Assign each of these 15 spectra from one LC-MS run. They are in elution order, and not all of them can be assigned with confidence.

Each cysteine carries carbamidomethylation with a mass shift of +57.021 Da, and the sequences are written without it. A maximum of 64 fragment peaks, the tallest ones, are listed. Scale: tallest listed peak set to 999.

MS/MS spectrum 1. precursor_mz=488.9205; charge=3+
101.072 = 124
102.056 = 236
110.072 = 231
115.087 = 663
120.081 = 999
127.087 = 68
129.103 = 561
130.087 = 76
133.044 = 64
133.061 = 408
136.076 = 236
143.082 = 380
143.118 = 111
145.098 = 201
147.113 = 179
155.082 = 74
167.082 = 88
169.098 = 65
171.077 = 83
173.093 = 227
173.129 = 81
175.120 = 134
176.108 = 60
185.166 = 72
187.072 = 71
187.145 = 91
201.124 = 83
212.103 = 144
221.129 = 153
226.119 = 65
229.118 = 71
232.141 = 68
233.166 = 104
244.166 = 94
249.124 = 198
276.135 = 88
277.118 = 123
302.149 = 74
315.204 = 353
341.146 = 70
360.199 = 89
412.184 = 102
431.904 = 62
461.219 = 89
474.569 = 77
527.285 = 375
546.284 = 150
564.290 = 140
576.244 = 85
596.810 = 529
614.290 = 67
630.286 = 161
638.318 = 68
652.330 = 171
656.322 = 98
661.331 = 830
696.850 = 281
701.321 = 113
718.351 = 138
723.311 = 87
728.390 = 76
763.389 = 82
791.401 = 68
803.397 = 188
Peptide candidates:
* AAETLREEGFQGR selected as M+1: secure, 99%
Calculated monoisotopic mass: 1462.7165 Da
Taxon: Nematostella vectensis
Neutral mass: 1463.740 Da (M+1 peak)
Residues the ladder does not order: L5-E8, G9-F10
Annotation: 101.072 -> imm Q | 102.056 -> imm E | 115.087 -> a2 | 120.081 -> imm F | 143.082 -> b2 | 175.120 -> y1 | 232.141 -> y2 | 360.199 -> y3 | 546.284 -> y9 2+ | 564.290 -> y5 | 596.810 -> y10 2+ | 652.330 -> y11-H2O 2+ | 661.331 -> y11 2+ | 696.850 -> y12 2+

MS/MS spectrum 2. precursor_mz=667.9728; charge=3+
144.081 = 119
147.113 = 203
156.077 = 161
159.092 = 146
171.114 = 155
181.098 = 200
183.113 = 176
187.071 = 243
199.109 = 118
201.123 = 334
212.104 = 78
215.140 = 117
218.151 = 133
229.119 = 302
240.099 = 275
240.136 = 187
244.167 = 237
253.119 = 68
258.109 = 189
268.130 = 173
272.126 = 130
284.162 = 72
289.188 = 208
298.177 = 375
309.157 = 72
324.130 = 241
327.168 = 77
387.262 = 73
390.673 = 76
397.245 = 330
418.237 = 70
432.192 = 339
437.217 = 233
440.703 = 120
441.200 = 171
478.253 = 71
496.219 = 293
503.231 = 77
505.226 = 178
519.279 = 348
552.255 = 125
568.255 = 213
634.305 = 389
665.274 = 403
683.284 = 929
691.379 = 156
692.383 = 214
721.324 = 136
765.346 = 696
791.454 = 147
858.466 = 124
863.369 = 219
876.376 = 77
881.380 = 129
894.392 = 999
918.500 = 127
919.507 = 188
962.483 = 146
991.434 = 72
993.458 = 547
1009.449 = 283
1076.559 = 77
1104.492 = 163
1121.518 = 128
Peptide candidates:
* M(ox)YIYFFQPEVECETK selected as M+2: uncertain, 40%
Neutral mass: 2000.897 Da (M+2 peak)
Annotation: 147.113 -> y1 | 496.219 -> y8 2+ | 765.346 -> y6 | 863.369 -> b6-H2O | 876.376 -> y7-H2O | 881.380 -> b6 | 894.392 -> y7 | 991.434 -> y8 | 1009.449 -> b7

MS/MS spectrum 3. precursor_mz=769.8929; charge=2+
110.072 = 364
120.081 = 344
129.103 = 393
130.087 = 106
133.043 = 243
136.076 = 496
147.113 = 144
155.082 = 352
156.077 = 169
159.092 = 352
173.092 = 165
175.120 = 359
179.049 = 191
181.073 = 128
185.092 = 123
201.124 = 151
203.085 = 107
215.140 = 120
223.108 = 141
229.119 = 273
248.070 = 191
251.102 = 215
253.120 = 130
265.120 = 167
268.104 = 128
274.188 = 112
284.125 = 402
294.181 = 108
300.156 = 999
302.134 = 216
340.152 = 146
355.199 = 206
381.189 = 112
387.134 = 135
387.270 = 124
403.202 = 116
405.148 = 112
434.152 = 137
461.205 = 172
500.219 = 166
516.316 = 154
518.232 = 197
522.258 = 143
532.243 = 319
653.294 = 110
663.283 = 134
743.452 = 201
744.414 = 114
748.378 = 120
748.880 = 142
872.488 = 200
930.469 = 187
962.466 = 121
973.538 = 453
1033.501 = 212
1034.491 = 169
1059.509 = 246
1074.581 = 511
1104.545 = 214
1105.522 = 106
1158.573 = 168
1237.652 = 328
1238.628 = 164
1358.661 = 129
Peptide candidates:
* (carb)-HSLVEADIAAQADR: outside chance, 35%
Neutral mass: 1537.771 Da
Annotation: 110.072 -> imm H | 175.120 -> y1 | 181.073 -> b1 | 268.104 -> b2 | 381.189 -> b3 | 930.469 -> y9 | 1059.509 -> y10 | 1158.573 -> y11

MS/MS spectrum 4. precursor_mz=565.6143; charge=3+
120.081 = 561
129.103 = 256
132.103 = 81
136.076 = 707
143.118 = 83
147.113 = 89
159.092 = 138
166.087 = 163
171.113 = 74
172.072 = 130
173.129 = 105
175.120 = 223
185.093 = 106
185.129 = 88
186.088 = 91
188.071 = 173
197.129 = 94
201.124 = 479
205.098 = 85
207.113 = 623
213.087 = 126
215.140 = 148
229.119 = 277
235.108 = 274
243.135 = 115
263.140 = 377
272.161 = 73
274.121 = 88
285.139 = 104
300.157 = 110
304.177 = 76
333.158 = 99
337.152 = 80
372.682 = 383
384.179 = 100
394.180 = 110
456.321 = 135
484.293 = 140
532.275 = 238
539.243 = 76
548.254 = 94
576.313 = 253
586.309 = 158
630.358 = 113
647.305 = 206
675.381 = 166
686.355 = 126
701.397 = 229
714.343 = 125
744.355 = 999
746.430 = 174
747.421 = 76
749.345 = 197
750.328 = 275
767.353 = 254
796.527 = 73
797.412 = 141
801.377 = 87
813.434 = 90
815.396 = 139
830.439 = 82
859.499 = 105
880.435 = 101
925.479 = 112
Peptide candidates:
* QHCLLDIAPDEVER: secure, 99%
Calculated monoisotopic mass: 1693.8094 Da
Taxon: Nematostella vectensis
Neutral mass: 1693.821 Da
Peptide ends: one end was not made by the enzyme
Residues the ladder does not order: Q1-L4, L5-D6, E11-E13
Annotation: 175.120 -> y1 | 300.157 -> internal DIA | 372.682 -> y6 2+ | 384.179 -> b6 2+ | 532.275 -> y4 | 539.243 -> b4 | 647.305 -> y5 | 744.355 -> y6 | 749.345 -> b6-H2O | 750.328 -> b6-NH3 | 767.353 -> b6 | 815.396 -> y7 | 880.435 -> b7

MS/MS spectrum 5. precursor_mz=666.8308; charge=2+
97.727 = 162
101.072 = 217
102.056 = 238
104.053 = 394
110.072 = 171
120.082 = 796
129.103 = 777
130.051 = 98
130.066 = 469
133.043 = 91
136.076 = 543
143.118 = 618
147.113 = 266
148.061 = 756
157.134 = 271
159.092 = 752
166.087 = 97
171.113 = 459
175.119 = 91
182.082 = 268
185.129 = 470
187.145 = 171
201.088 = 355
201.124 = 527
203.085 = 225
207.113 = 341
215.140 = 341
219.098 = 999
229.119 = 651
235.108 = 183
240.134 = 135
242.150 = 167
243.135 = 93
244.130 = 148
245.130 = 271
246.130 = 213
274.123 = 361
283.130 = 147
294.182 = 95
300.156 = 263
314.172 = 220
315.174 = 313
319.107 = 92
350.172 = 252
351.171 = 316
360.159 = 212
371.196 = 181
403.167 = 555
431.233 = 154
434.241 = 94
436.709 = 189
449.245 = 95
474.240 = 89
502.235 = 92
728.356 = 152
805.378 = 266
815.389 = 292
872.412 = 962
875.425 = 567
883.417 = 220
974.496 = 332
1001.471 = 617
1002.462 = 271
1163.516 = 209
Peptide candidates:
* GLQDKDASWLAE: secure, 99%
Calculated monoisotopic mass: 1331.6357 Da
Taxon: Nematostella vectensis
Neutral mass: 1331.647 Da
Peptide ends: one end was not made by the enzyme
Residues the ladder does not order: G1-L2, Q3-A7
Annotation: 101.072 -> imm Q | 102.056 -> imm E | 130.051 -> y1-H2O | 143.118 -> a2 | 148.061 -> y1 | 159.092 -> imm W | 171.113 -> b2 | 201.088 -> y2-H2O | 219.098 -> y2 | 314.172 -> y3-H2O | 728.356 -> b7 | 815.389 -> b8 | 1001.471 -> b9

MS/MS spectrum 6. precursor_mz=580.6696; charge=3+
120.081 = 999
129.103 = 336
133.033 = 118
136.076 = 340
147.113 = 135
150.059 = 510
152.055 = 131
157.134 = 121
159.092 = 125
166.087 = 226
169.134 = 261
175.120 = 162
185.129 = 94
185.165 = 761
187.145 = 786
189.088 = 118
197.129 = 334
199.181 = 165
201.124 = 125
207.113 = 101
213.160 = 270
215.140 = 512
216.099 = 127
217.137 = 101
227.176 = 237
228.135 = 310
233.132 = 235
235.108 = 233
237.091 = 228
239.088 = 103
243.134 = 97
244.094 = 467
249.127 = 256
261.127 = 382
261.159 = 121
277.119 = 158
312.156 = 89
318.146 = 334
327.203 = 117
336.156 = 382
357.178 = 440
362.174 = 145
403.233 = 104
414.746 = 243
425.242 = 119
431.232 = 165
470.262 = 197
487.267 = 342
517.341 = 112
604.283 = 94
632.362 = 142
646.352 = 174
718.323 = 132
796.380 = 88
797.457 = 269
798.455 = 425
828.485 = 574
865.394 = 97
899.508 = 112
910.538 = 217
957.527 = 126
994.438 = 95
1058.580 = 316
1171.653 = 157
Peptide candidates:
* VLNELLTEPVDLKEK: secure, 99%
Calculated monoisotopic mass: 1738.9717 Da
Taxon: Nematostella vectensis
Neutral mass: 1738.987 Da
Peptide ends: one end was not made by the enzyme
Residues the ladder does not order: V1-L2, E4-L5, P9-V10, L12-E14
Annotation: 129.103 -> y1-H2O | 147.113 -> y1 | 185.165 -> a2 | 213.160 -> b2 | 312.156 -> internal PVD | 327.203 -> b3 | 357.178 -> internal LNE | 414.746 -> y7 2+ | 425.242 -> internal PVDL | 470.262 -> y8-H2O 2+ | 517.341 -> y4 | 632.362 -> y5 | 828.485 -> y7 | 957.527 -> y8 | 1058.580 -> y9 | 1171.653 -> y10

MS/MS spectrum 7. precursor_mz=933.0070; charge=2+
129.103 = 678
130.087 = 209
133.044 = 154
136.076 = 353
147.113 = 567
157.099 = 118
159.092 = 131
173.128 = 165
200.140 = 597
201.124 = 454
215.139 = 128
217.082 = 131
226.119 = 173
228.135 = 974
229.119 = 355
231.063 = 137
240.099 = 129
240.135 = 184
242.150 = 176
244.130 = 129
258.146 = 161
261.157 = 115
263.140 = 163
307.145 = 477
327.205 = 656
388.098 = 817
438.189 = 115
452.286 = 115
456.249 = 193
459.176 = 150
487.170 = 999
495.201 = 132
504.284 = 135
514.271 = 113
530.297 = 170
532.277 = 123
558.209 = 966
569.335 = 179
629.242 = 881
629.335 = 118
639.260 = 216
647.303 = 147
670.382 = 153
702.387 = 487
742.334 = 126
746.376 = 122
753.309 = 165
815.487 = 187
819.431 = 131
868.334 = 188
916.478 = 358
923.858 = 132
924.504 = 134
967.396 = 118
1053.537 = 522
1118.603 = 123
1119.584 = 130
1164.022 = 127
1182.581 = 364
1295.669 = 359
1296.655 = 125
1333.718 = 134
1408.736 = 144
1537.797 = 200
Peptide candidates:
* NLVEIIEHGLVDEQQK selected as M+1: secure, 99%
Calculated monoisotopic mass: 1862.9738 Da
Taxon: Nematostella vectensis
Neutral mass: 1863.999 Da (M+1 peak)
Residues the ladder does not order: N1-L2, G9-L10, E13-Q15
Annotation: 129.103 -> y1-H2O | 130.087 -> y1-NH3 | 147.113 -> y1 | 200.140 -> a2 | 228.135 -> b2 | 258.146 -> y2-NH3 | 327.205 -> b3 | 456.249 -> b4 | 514.271 -> y4-H2O | 532.277 -> y4 | 569.335 -> b5 | 647.303 -> y5 | 746.376 -> y6 | 916.478 -> y8 | 1053.537 -> y9 | 1182.581 -> y10 | 1295.669 -> y11 | 1408.736 -> y12 | 1537.797 -> y13

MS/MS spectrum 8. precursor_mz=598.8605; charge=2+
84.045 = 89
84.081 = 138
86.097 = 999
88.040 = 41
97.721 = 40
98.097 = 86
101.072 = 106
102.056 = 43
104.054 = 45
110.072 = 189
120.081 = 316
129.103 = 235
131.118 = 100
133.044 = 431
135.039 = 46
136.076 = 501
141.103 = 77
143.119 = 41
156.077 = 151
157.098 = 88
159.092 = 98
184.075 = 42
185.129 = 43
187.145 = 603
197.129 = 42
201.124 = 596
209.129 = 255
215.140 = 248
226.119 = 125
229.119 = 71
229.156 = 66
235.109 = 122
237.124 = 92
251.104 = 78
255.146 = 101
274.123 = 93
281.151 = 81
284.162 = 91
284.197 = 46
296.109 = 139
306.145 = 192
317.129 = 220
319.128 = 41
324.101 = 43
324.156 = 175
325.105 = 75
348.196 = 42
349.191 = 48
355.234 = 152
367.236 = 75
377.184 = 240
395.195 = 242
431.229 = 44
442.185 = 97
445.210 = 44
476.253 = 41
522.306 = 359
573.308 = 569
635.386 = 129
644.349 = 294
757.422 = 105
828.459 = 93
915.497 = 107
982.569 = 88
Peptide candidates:
* TLSFILPGIVH: secure, 99%
Calculated monoisotopic mass: 1195.6965 Da
Taxon: Nematostella vectensis
Neutral mass: 1195.706 Da
Peptide ends: one end was not made by the enzyme
Residues the ladder does not order: T1-L2, S3-I5, P7-I9
Annotation: 86.097 -> imm L/I | 110.072 -> imm H | 120.081 -> imm F | 156.077 -> y1 | 187.145 -> a2 | 197.129 -> b2-H2O | 215.140 -> b2 | 255.146 -> y2 | 284.162 -> b3-H2O | 348.196 -> internal LSF | 367.236 -> internal PGIV | 431.229 -> b4-H2O | 522.306 -> y5 | 635.386 -> y6 | 982.569 -> y9

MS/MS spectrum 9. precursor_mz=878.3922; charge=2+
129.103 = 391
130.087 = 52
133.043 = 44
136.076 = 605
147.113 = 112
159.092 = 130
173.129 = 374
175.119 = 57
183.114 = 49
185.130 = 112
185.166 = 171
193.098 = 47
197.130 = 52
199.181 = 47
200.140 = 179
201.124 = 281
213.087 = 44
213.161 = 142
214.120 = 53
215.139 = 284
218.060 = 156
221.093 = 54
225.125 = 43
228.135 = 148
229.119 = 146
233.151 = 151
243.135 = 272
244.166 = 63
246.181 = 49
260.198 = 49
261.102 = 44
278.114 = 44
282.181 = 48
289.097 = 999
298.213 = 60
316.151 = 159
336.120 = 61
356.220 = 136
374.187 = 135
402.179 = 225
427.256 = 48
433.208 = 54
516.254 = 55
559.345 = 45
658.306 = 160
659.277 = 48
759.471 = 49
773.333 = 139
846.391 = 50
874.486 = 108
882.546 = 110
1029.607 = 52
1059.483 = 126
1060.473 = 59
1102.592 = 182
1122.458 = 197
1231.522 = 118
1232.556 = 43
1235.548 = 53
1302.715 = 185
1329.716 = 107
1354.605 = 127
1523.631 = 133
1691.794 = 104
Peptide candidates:
* CGALPCGPFVDGYELT: favoured, 75%
Neutral mass: 1754.770 Da
Annotation: 133.043 -> a1 | 136.076 -> imm Y | 215.139 -> y2-H2O | 218.060 -> b2 | 233.151 -> y2 | 261.102 -> a3 | 282.181 -> internal ALP | 289.097 -> b3 | 336.120 -> internal DGY | 374.187 -> a4 | 402.179 -> b4 | 658.306 -> internal PCGPFV | 1059.483 -> b10 | 1231.522 -> b12 | 1354.605 -> y12 | 1523.631 -> b14

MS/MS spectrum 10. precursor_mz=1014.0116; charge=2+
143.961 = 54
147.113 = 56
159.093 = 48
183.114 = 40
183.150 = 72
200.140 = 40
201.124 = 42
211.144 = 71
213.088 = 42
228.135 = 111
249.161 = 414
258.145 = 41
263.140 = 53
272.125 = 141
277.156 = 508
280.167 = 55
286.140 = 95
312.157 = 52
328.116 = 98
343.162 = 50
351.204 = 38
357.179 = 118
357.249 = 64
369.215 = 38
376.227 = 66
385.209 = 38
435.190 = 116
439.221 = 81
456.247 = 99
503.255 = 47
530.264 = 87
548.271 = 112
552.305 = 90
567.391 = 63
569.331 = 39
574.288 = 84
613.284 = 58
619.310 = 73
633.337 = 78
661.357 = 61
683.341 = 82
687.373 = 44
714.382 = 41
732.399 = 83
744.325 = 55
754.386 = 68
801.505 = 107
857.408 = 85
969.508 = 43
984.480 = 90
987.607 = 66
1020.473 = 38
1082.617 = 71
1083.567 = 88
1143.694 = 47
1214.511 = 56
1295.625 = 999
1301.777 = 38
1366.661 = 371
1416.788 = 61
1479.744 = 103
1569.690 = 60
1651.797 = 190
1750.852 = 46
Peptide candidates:
* LYVGDLAPDVTEAMLYEK: secure, 99%
Calculated monoisotopic mass: 2025.9969 Da
Neutral mass: 2026.009 Da
Peptide ends: one end was not made by the enzyme
Residues the ladder does not order: L1-Y2, G4-D5, P8-V10, T11-E12, Y16-E17
Annotation: 147.113 -> y1 | 183.114 -> internal VT-H2O | 201.124 -> internal VT | 213.088 -> internal PD | 249.161 -> a2 | 258.145 -> y2-H2O | 263.140 -> internal YV | 272.125 -> internal VGD | 277.156 -> b2 | 286.140 -> internal GDL | 312.157 -> internal PDV | 357.179 -> internal GDLA | 376.227 -> b3 | 385.209 -> internal VGDL | 435.190 -> internal YVGD | 439.221 -> y3 | 530.264 -> b5-H2O | 548.271 -> b5 | 552.305 -> y4 | 613.284 -> internal PDVTEA | 661.357 -> b6 | 683.341 -> y5 | 714.382 -> b7-H2O | 732.399 -> b7 | 754.386 -> y6 | 984.480 -> y8 | 1295.625 -> y11 | 1366.661 -> y12 | 1479.744 -> y13 | 1651.797 -> y15 | 1750.852 -> y16

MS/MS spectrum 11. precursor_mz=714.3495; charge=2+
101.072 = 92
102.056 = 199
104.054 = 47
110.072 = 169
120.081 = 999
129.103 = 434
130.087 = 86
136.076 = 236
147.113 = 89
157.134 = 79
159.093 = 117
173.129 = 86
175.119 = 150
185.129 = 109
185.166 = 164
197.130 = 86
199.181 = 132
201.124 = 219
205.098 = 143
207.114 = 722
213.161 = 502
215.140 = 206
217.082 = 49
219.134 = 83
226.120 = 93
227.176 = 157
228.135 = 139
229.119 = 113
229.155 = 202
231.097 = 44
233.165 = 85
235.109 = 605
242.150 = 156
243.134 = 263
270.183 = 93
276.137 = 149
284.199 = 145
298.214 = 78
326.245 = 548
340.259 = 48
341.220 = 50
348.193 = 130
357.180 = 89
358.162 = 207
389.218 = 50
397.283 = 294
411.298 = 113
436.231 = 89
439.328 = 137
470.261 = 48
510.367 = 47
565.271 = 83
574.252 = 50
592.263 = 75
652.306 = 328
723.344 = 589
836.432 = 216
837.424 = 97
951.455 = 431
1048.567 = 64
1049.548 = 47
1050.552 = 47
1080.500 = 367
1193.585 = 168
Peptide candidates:
* SFLEDIASEFNR: secure, 99%
Calculated monoisotopic mass: 1426.6729 Da
Taxon: Nematostella vectensis
Neutral mass: 1426.684 Da
Peptide ends: one end was not made by the enzyme
Residues the ladder does not order: S1-F2, F10-N11
Annotation: 102.056 -> imm E | 120.081 -> imm F | 157.134 -> internal IA-CO | 175.119 -> y1 | 185.129 -> internal IA | 201.124 -> internal DI-CO | 207.114 -> a2 | 215.140 -> internal LE-CO | 217.082 -> internal SE | 229.119 -> internal DI | 235.109 -> b2 | 243.134 -> internal LE | 348.193 -> b3 | 358.162 -> internal LED | 436.231 -> y3 | 565.271 -> y4 | 574.252 -> b5-H2O | 592.263 -> b5 | 652.306 -> y5 | 723.344 -> y6 | 836.432 -> y7 | 951.455 -> y8 | 1080.500 -> y9 | 1193.585 -> y10

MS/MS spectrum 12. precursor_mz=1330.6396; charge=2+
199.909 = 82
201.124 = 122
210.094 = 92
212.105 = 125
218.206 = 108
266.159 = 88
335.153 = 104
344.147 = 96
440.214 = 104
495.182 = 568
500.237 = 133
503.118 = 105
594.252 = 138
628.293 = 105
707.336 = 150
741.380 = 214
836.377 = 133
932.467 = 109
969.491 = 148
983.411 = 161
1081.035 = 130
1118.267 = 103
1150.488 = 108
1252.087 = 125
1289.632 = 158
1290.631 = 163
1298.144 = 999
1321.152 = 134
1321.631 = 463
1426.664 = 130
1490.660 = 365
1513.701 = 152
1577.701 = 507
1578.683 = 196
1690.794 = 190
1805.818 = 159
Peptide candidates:
* GVDLDQLLDLSHEQLM(ox)ELVCCR selected as M+1: secure, 99%
Calculated monoisotopic mass: 2658.2452 Da
Taxon: Nematostella vectensis
Neutral mass: 2659.265 Da (M+1 peak)
Residues the ladder does not order: G1-V2, D3-D5, H12-L15, C21-R22
Annotation: 201.124 -> internal LS | 335.153 -> y2 | 344.147 -> internal DLD | 495.182 -> y3 | 500.237 -> b5 | 594.252 -> y4 | 628.293 -> b6 | 707.336 -> y5 | 741.380 -> b7 | 836.377 -> y6 | 969.491 -> b9 | 983.411 -> y7 | 1252.087 -> y20 2+ | 1289.632 -> b12-NH3 | 1290.631 -> b12-NH3 13C | 1298.144 -> parent-CH4SO 2+ | 1321.631 -> parent-NH3 2+ | 1426.664 -> y11-CH4SO | 1490.660 -> y11 | 1513.701 -> y12-CH4SO | 1577.701 -> y12 | 1690.794 -> y13 | 1805.818 -> y14

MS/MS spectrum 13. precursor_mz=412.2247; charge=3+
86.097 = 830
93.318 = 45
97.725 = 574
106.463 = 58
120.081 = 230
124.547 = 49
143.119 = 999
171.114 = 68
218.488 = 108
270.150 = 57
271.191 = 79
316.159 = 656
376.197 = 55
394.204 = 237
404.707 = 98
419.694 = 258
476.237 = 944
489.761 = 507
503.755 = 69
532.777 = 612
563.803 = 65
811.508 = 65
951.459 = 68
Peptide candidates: no reliable match
Neutral mass: 1233.652 Da

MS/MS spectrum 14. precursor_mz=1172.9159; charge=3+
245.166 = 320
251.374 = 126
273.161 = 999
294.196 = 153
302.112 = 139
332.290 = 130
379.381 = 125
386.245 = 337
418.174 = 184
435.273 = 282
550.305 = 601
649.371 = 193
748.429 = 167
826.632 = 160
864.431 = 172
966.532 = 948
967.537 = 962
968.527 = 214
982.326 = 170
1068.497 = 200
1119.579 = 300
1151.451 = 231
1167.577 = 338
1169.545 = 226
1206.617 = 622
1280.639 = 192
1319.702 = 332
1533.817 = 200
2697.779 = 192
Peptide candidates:
* DLTPDHEFLVLACDGIWDVLSNQEVVDFIR selected as M+1: probable, 90%
Calculated monoisotopic mass: 3514.7079 Da
Taxon: Nematostella vectensis
Neutral mass: 3515.726 Da (M+1 peak)
Residues the ladder does not order: D1-L9, A12-W17, D18-V19, N22-E24, F28-R30
Annotation: 435.273 -> y3 | 550.305 -> y4 | 649.371 -> y5 | 748.429 -> y6 | 1068.497 -> b9 | 1119.579 -> y9 | 1167.577 -> b10 | 1206.617 -> y10 | 1280.639 -> b11 | 1319.702 -> y11 | 1533.817 -> y13

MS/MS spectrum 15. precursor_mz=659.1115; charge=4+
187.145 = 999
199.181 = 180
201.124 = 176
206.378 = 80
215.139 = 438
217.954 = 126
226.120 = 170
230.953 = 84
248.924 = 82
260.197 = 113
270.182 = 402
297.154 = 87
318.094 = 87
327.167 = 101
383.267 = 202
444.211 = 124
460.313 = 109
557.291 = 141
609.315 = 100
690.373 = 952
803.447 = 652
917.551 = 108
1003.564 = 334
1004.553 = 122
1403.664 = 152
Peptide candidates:
* TIEEELKTICGEILSLLDDSLIK selected as M+1: probable, 90%
Calculated monoisotopic mass: 2631.3929 Da
Taxon: Nematostella vectensis
Neutral mass: 2632.417 Da (M+1 peak)
Residues the ladder does not order: T1-I2, E3-C10, G11-E12, S15-L16, I22-K23
Annotation: 187.145 -> y3 2+ | 201.124 -> internal LS | 215.139 -> b2 | 260.197 -> y2 | 318.094 -> internal DDS | 460.313 -> y4 | 609.315 -> b10 2+ | 690.373 -> y6 | 803.447 -> y7 | 1003.564 -> y9 | 1403.664 -> b12

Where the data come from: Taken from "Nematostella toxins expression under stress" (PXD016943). The specimen is from Nematostella vectensis. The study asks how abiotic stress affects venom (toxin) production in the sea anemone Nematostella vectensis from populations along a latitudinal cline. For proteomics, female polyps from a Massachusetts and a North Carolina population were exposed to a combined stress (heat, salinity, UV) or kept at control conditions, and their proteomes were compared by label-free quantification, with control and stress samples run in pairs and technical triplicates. Conditions of this sample: material: whole polyps (3 females pooled); strain: North Carolina population; treatment: control (20 °C, normal conditions). Proteins were proteolysed with trypsin. Spectra were recorded on Q Exactive using HCD fragmentation.